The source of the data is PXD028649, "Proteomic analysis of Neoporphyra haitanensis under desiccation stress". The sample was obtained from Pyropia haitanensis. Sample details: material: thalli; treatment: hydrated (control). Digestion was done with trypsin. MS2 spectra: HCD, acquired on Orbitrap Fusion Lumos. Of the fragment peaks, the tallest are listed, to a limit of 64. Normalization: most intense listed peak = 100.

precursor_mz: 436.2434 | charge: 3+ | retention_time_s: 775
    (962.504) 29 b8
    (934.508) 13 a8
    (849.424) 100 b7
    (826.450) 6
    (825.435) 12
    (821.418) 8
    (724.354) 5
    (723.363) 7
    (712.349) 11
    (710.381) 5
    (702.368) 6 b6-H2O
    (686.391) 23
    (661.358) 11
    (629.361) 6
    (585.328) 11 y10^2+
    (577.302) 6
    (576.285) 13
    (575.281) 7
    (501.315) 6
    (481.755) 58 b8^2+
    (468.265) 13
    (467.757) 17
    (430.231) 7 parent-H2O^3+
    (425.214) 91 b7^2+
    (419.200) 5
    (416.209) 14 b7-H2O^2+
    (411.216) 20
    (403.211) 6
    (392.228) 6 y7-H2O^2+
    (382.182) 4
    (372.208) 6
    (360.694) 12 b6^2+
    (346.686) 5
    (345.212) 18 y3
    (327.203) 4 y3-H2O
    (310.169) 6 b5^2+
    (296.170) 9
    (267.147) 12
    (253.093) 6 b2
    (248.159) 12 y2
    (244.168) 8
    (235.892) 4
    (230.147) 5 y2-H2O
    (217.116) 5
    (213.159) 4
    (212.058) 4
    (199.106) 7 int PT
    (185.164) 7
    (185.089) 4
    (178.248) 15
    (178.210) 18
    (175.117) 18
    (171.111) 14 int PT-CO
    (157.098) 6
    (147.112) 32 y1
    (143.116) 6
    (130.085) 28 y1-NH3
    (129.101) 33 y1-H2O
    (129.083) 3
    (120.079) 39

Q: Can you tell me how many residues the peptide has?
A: It contains 11 residues.

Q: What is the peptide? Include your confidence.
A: HDRPLTELPTK (confidence 99%)